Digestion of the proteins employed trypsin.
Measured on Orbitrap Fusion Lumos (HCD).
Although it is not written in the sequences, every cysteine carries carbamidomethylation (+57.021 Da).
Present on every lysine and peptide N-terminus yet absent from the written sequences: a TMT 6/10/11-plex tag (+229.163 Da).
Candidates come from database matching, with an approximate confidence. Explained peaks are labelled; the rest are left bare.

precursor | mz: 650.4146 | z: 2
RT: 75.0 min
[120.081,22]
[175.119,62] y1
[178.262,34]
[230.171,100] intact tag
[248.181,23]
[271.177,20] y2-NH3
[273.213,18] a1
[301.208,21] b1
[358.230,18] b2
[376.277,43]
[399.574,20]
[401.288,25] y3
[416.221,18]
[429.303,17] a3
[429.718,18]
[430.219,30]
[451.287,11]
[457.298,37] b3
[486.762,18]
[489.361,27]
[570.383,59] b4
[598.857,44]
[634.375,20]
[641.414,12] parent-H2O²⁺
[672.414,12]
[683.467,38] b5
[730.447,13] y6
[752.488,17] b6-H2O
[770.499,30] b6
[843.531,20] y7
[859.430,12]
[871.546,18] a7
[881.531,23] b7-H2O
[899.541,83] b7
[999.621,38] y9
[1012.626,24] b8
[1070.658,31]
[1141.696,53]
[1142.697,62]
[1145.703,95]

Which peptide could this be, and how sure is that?
AGVLLSEILR 0.99